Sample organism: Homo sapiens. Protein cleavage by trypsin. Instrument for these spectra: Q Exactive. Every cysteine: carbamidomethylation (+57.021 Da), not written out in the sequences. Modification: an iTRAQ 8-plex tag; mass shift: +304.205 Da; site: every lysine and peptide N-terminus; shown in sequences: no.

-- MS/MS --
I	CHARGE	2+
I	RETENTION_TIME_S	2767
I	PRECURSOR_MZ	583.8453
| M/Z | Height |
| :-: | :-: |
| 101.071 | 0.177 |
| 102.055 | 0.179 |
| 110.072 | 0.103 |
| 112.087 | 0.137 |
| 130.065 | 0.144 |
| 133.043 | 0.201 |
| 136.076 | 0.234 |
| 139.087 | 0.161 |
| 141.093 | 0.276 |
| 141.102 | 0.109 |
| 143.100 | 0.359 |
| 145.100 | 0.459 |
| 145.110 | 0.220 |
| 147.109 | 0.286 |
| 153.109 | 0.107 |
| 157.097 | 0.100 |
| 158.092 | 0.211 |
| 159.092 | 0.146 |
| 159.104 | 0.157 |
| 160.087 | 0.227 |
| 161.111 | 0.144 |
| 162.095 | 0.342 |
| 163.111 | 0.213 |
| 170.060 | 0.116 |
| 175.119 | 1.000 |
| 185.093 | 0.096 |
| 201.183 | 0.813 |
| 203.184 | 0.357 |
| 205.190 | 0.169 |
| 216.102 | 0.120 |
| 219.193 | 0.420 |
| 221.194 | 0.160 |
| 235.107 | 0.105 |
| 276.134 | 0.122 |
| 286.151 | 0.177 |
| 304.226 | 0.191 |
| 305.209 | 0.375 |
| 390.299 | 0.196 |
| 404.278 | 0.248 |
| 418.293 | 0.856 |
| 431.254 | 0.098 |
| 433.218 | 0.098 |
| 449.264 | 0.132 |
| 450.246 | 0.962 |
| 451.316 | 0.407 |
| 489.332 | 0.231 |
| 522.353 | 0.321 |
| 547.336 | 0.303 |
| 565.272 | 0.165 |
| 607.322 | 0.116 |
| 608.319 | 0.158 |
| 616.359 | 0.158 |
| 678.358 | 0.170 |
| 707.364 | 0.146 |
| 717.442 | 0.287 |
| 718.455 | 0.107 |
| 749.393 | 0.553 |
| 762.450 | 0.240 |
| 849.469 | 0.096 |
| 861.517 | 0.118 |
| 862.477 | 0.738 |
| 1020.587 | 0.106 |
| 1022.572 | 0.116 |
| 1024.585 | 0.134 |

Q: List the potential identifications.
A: IALDFQR
ID confidence: confident, 99%
Lower-ranked matches: none

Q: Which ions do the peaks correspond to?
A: 101.071 is imm(Q) | 112.087 is imm(R-17) | 158.092 is y1-17 | 175.119 is y1 | 286.151 is y2-17 | 390.299 is a1 | 418.293 is b1 | 433.218 is y3-17 | 450.246 is y3 | 489.332 is b2 | 565.272 is y4 | 678.358 is y5 | 717.442 is b4 | 749.393 is y6